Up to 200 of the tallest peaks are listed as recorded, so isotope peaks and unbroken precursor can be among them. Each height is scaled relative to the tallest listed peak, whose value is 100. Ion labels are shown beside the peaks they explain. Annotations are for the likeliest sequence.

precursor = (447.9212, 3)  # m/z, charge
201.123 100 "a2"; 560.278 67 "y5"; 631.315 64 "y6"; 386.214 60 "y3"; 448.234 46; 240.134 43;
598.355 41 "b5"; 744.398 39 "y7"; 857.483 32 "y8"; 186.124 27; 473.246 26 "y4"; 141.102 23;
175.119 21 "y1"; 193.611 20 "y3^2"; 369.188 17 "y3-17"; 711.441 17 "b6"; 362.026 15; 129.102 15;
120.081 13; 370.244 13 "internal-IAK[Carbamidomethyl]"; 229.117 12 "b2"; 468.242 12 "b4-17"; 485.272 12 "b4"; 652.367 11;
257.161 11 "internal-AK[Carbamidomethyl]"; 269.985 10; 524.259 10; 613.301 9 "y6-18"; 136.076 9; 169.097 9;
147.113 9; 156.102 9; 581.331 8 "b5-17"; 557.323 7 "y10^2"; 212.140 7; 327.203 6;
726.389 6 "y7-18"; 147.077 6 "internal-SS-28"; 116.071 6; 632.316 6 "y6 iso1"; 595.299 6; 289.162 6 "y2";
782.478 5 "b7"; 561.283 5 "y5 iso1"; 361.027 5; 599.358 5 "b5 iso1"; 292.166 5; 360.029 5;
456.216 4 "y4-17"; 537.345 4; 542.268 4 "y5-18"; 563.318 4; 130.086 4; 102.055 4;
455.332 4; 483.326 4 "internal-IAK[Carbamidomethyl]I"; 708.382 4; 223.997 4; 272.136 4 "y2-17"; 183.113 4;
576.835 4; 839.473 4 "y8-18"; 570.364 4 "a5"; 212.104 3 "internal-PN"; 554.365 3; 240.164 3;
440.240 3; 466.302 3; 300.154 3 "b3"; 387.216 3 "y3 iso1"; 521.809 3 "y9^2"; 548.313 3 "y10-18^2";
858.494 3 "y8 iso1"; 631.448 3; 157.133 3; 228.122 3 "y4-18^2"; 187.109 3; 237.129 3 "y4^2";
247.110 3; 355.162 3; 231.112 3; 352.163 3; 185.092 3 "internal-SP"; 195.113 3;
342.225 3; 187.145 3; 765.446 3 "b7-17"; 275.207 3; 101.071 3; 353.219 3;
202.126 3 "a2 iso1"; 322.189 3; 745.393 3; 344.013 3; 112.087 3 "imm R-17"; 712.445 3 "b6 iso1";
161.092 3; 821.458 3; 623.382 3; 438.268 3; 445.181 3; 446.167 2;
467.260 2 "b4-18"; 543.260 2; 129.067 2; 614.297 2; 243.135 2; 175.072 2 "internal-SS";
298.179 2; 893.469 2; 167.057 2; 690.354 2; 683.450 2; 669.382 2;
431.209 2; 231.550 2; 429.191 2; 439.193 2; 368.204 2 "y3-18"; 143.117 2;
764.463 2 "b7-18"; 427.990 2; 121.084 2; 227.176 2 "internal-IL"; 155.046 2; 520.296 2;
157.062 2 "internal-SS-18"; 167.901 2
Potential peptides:
1. DIAK[Carbamidomethyl]ILASSPNR, 90%
Share of listed intensity explained: 61%
Bonds covered: 10 of 11
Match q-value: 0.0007
From protein: Prohibitin-2 (PHB2, P50085)
Residues: 276-287
Stretches of unproven order: D1-I2

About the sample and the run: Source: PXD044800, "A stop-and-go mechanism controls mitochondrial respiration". Taxonomy: Saccharomyces cerevisiae. The sample: material: mitochondria. Proteolysis was carried out with trypsin. The instrument in this experiment was Orbitrap Exploris 480.